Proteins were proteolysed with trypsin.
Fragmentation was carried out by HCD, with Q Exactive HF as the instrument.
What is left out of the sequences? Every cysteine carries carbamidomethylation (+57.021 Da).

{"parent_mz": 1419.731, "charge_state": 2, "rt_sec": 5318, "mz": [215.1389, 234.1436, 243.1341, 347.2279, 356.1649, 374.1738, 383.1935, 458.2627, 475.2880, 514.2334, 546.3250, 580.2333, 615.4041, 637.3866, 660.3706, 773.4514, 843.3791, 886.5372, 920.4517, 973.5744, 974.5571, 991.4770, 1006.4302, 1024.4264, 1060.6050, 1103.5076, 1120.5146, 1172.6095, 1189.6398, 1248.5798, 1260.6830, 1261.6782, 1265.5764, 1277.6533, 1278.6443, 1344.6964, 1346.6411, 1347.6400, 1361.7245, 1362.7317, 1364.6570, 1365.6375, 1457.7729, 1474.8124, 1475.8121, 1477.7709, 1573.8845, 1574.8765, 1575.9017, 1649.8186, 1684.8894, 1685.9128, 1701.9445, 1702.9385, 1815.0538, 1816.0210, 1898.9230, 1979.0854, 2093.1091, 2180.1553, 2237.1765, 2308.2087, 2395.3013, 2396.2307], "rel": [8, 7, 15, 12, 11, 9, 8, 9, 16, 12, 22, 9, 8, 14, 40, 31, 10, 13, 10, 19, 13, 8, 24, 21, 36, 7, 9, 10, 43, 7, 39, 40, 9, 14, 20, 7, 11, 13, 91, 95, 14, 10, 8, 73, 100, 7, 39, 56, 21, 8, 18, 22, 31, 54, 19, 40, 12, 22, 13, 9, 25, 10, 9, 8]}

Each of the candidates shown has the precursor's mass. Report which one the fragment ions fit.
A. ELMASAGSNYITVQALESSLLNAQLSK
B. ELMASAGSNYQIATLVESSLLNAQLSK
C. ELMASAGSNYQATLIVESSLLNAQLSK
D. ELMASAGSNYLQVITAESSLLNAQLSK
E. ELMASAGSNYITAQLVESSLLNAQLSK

D, sequence ELMASAGSNYLQVITAESSLLNAQLSK. b and y ions that find a matching peak: 16 for A, 17 for B, 15 for C, 22 for D and 16 for E.

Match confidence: 0.99
Fragment matches:
215.1389	a2
234.1436	y2
243.1341	b2
347.2279	y3
356.1649	b3-H2O
374.1738	b3
458.2627	y4-NH3
475.2880	y4
514.2334	b5-H2O
546.3250	y5
660.3706	y6
773.4514	y7
843.3791	b9-H2O
886.5372	y8
973.5744	y9
1006.4302	b10-H2O
1024.4264	b10
1060.6050	y10
1120.5146	b11-NH3
1172.6095	y11-NH3
1189.6398	y11
1260.6830	y12
1261.6782	y12 M+1
1265.5764	b12
1344.6964	y13-NH3
1346.6411	b13-H2O
1347.6400	b13-NH3
1361.7245	y13
1362.7317	y13 M+1
1364.6570	b13
1457.7729	y14-NH3
1474.8124	y14
1475.8121	y14 M+1
1573.8845	y15
1574.8765	y15 M+1
1649.8186	b16
1684.8894	y16-NH3
1701.9445	y16
1702.9385	y16 M+1
1815.0538	y17